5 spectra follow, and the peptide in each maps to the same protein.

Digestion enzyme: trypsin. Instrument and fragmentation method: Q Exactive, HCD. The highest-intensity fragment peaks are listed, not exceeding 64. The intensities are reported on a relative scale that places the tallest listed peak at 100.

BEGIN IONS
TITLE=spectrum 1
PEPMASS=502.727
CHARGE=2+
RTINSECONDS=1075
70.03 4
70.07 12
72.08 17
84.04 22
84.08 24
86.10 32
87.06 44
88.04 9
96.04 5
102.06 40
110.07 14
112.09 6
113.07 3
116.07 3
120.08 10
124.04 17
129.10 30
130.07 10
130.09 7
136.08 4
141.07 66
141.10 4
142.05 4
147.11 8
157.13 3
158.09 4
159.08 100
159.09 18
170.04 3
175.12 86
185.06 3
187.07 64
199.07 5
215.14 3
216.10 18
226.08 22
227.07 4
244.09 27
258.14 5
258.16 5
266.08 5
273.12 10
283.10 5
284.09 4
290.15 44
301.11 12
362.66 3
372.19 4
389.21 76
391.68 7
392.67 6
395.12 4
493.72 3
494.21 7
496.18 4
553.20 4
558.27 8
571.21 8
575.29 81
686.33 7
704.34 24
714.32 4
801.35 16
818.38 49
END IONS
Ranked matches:
1. GENEWVDR | almost certain
Fragment matches: 72.08 = V immonium, 84.04 = E-H2O immonium, 87.06 = N immonium, 88.04 = D immonium, 102.06 = E immonium, 112.09 = R-NH3 immonium, 158.09 = y1-NH3+, 159.08 = a2+, 159.09 = W immonium, 175.12 = y1+, 187.07 = b2+, 216.10 = int. EN-CO, 226.08 = int. EN-H2O, 244.09 = int. EN, 273.12 = a3+, 283.10 = b3-H2O+, 284.09 = b3-NH3+, 290.15 = y2+, 301.11 = b3+, 372.19 = y3-NH3+, 389.21 = y3+, 493.72 = precursor-H2O++, 494.21 = precursor-NH3++, 558.27 = y4-NH3+, 575.29 = y4+, 686.33 = y5-H2O+, 704.34 = y5+, 801.35 = y6-NH3+, 818.38 = y6+

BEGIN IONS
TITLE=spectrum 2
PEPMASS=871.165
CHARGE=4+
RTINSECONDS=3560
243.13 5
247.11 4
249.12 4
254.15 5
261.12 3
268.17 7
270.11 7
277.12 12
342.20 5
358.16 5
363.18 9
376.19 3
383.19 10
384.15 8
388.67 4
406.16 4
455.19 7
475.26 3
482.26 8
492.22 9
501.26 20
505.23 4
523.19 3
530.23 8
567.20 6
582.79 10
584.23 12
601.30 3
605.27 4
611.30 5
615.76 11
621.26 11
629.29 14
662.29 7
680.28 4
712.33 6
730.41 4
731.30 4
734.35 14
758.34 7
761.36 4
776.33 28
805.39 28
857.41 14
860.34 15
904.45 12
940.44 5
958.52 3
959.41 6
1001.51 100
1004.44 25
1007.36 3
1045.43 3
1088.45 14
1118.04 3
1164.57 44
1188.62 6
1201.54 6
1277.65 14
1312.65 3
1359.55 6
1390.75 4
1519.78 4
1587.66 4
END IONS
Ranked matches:
1. LDPGVEM[Oxidation]VM[Oxidation]PGDNAEFEVELIYPVALEEGMR | almost certain
Fragment matches: 243.13 = int. EL, 247.11 = int. M[Oxidation]V, 249.12 = int. EF-CO, 254.15 = int. PGV, 261.12 = int. YP, 268.17 = int. PVA, 270.11 = int. DPG, 277.12 = int. EF, 342.20 = int. VEL, 358.16 = int. EVE, 363.18 = y3+, 376.19 = int. FEV, 383.19 = b4+, 384.15 = int. PGDN, 406.16 = int. EFE, 455.19 = int. PGDNA, 482.26 = b5+, 492.22 = y4+, 501.26 = y9++, 505.23 = int. EFEV, 523.19 = int. EM[Oxidation]VM[Oxidation], 530.23 = int. PGVEM[Oxidation], 582.79 = y10++, 584.23 = int. PGDNAE, 611.30 = b6+, 621.26 = y5+, 629.29 = int. PGVEM[Oxidation]V, 734.35 = y6+, 758.34 = b7+, 805.39 = y7+, 857.41 = b8+, 904.45 = y8+, 940.44 = b9-CH4SO+, 1001.51 = y9+, 1004.44 = b9+, 1164.57 = y10+, 1277.65 = y11+, 1390.75 = y12+, 1519.78 = y13+, 1587.66 = b15+

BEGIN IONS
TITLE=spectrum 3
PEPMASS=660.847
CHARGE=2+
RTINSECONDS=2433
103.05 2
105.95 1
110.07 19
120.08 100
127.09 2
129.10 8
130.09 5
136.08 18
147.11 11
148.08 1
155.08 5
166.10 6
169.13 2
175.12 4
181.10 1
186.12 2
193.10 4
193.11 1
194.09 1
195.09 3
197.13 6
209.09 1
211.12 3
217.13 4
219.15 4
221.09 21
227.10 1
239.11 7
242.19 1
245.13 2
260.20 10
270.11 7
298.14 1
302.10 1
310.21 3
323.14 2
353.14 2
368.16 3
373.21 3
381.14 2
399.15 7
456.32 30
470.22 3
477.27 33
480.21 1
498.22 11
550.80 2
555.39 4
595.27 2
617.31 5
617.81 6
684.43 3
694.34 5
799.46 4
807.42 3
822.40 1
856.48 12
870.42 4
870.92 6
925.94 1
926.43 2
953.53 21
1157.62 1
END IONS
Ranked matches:
1. YGFPGDEVPVIK | almost certain
Fragment matches: 120.08 = F immonium, 127.09 = int. PG-CO, 129.10 = y1-H2O+, 130.09 = y1-NH3+, 136.08 = Y immonium, 147.11 = y1+, 155.08 = int. PG, 169.13 = int. VP-CO, 193.10 = a2+, 197.13 = int. VP, 217.13 = int. FP-CO, 221.09 = b2+, 242.19 = y2-H2O+, 245.13 = int. FP, 260.20 = y2+, 270.11 = int. PGD, 302.10 = int. GDE, 310.21 = int. PVI, 368.16 = b3+, 399.15 = int. PGDE, 456.32 = y4+, 477.27 = y9++, 498.22 = int. PGDEV, 550.80 = y10++, 555.39 = y5+, 595.27 = int. PGDEVP, 684.43 = y6+, 799.46 = y7+, 856.48 = y8+, 953.53 = y9+, 1157.62 = y11+

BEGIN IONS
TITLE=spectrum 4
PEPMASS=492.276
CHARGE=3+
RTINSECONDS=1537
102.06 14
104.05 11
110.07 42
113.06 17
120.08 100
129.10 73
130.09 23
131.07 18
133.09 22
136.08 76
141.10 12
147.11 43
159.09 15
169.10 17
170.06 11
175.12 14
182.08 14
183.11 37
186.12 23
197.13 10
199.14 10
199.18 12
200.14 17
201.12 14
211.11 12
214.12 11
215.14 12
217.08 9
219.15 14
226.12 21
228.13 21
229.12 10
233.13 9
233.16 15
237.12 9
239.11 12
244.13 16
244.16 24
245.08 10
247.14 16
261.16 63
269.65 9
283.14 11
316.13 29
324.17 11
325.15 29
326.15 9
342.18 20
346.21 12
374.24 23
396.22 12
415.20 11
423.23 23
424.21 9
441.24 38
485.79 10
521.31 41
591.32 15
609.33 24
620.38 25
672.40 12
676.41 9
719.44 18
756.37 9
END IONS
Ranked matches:
1. QVNVPAM[Oxidation]VVFINK | almost certain
Fragment matches: 104.05 = M immonium, 120.08 = F immonium, 129.10 = y1-H2O+, 130.09 = y1-NH3+, 141.10 = int. PA-CO, 147.11 = y1+, 169.10 = int. PA, 186.12 = int. VN-CO, 197.13 = int. VP, 199.14 = int. VV, 200.14 = a2+, 211.11 = b2-NH3+, 214.12 = int. VN, 219.15 = int. VF-CO, 228.13 = b2+, 244.13 = y2-NH3+, 247.14 = int. VF, 261.16 = y2+, 316.13 = int. PAM[Oxidation], 324.17 = b3-H2O+, 325.15 = b3-NH3+, 342.18 = b3+, 346.21 = int. VVF, 374.24 = y3+, 415.20 = int. VPAM[Oxidation], 423.23 = b4-H2O+, 424.21 = b4-NH3+, 441.24 = b4+, 521.31 = y4+, 591.32 = b6-H2O+, 609.33 = b6+, 620.38 = y5+, 719.44 = y6+, 756.37 = b7+

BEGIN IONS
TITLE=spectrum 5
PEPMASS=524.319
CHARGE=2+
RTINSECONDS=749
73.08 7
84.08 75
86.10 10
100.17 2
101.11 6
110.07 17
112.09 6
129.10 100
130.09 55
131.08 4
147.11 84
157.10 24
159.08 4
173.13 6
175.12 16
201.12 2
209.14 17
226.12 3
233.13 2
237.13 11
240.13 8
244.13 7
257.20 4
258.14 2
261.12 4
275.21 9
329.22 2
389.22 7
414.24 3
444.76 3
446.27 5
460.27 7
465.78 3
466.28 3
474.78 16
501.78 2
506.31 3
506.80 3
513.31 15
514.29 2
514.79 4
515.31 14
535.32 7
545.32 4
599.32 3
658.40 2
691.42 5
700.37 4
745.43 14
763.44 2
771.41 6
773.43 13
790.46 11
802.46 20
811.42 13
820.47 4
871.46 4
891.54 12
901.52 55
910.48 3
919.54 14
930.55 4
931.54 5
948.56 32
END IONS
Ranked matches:
1. VGSIRPYKK | almost certain
Fragment matches: 84.08 = K-NH3 immonium, 86.10 = L/I immonium, 101.11 = K immonium, 112.09 = R-NH3 immonium, 129.10 = a2+, 130.09 = y1-NH3+, 147.11 = y1+, 157.10 = b2+, 173.13 = int. SI-CO, 201.12 = int. SI, 226.12 = b3-H2O+, 233.13 = int. PY-CO, 240.13 = int. GSI-H2O, 244.13 = b3+, 257.20 = y2-H2O+, 258.14 = int. GSI, 261.12 = int. PY, 275.21 = y2+, 389.22 = int. PYK, 414.24 = int. GSIR, 446.27 = y7++, 465.78 = y8-H2O++, 466.28 = y8-NH3++, 474.78 = y8++, 513.31 = b5+, 515.31 = precursor-H2O++, 535.32 = y4+, 545.32 = int. RPYK, 691.42 = y5+, 745.43 = a7+, 773.43 = b7+, 891.54 = y7+, 901.52 = b8+, 930.55 = y8-H2O+, 931.54 = y8-NH3+, 948.56 = y8+

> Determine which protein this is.
Elongation factor Tu (tuf, B5Y989, Coprothermobacter proteolyticus).

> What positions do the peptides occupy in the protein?
QVNVPAMVVFINK (125-137), YGFPGDEVPVIK (161-172), GENEWVDR (191-198), VGSIRPYKK (307-315), LDPGVEMVMPGDNAEFEVELIYPVALEEGMR (355-385).

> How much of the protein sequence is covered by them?
73 of 405 residues (18%).